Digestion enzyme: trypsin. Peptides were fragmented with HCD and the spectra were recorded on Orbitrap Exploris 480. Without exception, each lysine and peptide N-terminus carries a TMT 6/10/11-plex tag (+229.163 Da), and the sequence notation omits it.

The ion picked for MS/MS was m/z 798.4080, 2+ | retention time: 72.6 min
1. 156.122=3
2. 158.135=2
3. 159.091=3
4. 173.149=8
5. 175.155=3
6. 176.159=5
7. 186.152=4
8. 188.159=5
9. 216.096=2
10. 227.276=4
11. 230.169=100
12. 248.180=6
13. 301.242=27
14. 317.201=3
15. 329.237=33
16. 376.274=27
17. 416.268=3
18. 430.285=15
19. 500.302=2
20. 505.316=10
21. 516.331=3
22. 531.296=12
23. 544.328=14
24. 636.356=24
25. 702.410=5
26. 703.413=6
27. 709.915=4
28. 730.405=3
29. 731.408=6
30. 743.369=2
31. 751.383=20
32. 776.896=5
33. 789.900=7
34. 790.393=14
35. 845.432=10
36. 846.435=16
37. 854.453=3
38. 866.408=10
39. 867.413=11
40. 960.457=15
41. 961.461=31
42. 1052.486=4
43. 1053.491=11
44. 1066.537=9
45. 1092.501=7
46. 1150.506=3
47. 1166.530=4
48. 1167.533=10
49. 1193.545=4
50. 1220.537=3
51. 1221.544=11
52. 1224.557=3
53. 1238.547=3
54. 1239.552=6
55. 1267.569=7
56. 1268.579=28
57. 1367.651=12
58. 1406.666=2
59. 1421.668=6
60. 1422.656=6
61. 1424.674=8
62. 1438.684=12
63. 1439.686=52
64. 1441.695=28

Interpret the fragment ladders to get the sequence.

The neutral mass calculated from the precursor m/z 798.4080 and charge 2+ is 1594.801 Da.

y ions, from the C-terminus, starting at water plus a proton (19.018):
y1 376.274: +357.256 = K(+229.16)
y2 505.316: +129.042 = E
y3 636.356: +131.040 = M
y4 751.383: +115.027 = D
y5 866.408: +115.025 = D
y6 1052.486: +186.078 = W
y7 1166.530: +114.044 = N
y8 1267.569: +101.039 = T
The whole peptide (MH+) lies 328.24 above the last y ion, matching V with the terminal +229.16

From a start of one proton (1.007), the b ions read from the N-terminal end:
b1 329.237: +328.230 = V with the terminal +229.16
b2 430.285: +101.048 = T
b3 544.328: +114.043 = N
b4 730.405: +186.077 = W
b5 845.432: +115.027 = D
b6 960.457: +115.025 = D
b8 1220.537: +260.080 = possibly E + M
From the last b ion to the whole peptide (MH+ - H2O): 357.26 = K(+229.16)

Peptide: VTNWDDMEK | calculated mass: 1594.807 Da.

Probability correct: 99%
Peak labels: 376.27 [y1]; 505.32 [y2]; 636.36 [y3]; 751.38 [y4]; 866.41 [y5]; 1052.49 [y6]; 1166.53 [y7]; 1267.57 [y8]; 329.24 [b1]; 430.29 [b2]; 544.33 [b3]; 730.41 [b4]; 845.43 [b5]; 960.46 [b6]; 1220.54 [b8]; 301.24 [a1]; 516.33 [a3]; 702.41 [a4]; 789.90 [prec-NH3²⁺]; 159.09 [imm. W]; 230.17 [whole tag]; 867.41 [y5+i]